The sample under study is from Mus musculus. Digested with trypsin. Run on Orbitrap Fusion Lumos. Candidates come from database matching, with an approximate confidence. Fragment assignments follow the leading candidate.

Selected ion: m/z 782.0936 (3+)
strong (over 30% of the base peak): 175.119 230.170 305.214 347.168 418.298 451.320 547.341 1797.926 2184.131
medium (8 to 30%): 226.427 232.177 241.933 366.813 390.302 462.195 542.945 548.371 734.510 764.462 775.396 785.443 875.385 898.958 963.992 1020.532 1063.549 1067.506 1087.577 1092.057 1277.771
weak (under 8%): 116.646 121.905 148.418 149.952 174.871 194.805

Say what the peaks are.
mz,ion
175.119,y1 +R
347.168,y3 +GD
462.195,y4 +D
775.396,y7 +ISI
1067.506,y9 +YE
1797.926,y13
963.992,y14^2+ +E
418.298,b1 +(+304.21)-L
547.341,b2 +E
1277.771,b6
785.443,b8^2+ +YE
390.302,a1
305.214,tag ion

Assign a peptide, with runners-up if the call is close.
1. (+304.21)-LEPSNK(+304.21)YEISIDGDR, 0.99

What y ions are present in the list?
y1, y3, y4, y7, y9, y13 and y14.

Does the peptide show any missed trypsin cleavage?
The missed-cleavage count is 1, with no cut after K6.

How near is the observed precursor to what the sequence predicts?
Compared with the calculated m/z (782.0929), the error amounts to +1.0 ppm.

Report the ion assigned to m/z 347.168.
Peak m/z 347.168 -> y3: the last 3 residues (GDR), charge 1+.